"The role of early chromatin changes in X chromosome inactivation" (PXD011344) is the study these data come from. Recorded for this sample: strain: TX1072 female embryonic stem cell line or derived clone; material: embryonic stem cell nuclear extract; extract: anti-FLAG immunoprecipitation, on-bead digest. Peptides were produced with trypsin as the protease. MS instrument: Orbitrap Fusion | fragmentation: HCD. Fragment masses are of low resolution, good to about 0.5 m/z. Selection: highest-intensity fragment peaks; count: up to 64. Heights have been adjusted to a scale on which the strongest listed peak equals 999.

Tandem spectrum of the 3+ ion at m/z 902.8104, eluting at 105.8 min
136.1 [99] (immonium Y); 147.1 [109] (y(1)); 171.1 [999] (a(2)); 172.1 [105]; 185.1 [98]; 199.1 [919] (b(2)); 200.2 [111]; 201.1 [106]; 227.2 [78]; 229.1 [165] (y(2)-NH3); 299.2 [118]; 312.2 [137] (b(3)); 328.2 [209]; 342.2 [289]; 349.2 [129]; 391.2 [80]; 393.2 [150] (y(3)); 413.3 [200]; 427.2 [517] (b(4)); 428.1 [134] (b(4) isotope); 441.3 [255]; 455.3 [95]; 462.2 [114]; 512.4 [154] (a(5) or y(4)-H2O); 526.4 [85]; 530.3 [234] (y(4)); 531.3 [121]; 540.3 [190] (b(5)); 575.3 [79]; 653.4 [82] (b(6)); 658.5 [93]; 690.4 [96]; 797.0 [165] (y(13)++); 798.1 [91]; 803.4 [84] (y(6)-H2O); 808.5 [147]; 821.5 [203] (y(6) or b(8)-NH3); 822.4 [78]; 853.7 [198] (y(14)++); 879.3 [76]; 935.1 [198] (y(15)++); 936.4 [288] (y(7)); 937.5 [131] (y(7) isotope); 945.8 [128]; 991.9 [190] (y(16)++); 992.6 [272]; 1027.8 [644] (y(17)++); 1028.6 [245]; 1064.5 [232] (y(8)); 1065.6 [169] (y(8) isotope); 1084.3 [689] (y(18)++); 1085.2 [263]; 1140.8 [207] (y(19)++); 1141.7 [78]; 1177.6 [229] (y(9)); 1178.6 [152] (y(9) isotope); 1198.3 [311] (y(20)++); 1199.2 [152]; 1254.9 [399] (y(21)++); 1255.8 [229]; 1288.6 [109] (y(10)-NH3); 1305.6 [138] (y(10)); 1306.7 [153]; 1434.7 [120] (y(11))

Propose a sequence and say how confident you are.
#1 VVLDILANYLSAEQLQDYQHFVK (99%)

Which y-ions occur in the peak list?
y1, y3, y4, y7, y8, y9, y10, y11, y13, y14, y15, y16, y17, y18, y19, y20 and y21.

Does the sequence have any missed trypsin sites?
None.

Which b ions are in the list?
b2, b3, b4, b5 and b6.